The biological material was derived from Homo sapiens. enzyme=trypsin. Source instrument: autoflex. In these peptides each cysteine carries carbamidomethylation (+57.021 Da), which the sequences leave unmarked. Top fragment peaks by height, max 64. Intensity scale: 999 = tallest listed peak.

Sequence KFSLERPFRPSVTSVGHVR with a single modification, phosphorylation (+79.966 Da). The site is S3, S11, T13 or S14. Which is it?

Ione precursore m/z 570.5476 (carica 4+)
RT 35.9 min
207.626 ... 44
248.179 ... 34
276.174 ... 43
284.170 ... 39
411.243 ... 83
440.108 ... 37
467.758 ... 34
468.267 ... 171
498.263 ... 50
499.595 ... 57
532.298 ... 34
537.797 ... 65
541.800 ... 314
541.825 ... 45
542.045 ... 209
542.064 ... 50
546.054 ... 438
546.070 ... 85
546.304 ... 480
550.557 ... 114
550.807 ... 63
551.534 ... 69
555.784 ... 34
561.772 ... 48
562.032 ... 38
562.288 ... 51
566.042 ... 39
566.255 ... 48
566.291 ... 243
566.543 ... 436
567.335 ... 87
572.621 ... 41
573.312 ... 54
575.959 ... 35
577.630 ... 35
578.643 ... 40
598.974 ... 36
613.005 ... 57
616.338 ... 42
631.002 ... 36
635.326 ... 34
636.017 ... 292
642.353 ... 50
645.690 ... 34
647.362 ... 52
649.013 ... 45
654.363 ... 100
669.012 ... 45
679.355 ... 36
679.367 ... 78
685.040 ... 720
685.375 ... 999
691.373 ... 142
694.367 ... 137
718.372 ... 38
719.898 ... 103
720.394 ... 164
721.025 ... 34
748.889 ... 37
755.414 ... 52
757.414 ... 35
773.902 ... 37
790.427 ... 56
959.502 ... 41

Looking at y14³⁺ at 532.298, y16³⁺ at 613.005 and y13²⁺ at 719.898, the match is with S3, not with S11. The evidence from y16³⁺ at 613.005, y13²⁺ at 719.898 and y7 at 755.414 fits S3 and not T13. S3 fits y16³⁺ at 613.005, y6 at 654.363 and y13²⁺ at 719.898; the alternative, S14, fails to. With the modification at S3, the peptide reads KFS[Phospho]LERPFRPSVTSVGHVR.

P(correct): 0.90
Lower-ranked matches: KFSLERPFRPS[Phospho]VTSVGHVR (0.05)
Peak annotations for the first candidate:
411.243: y3
468.267: y4
567.335: y5
284.170: y5²⁺
654.363: y6
755.414: y7
719.898: y13²⁺
532.298: y14³⁺
613.005: y16³⁺
276.174: b2
248.179: a2
546.054: prec-H3PO4⁴⁺
566.042: prec-H2O⁴⁺
566.291: prec-NH3⁴⁺
546.304: prec-H3PO4⁴⁺ iso1
566.543: prec-NH3⁴⁺ iso1
720.394: y13²⁺ iso1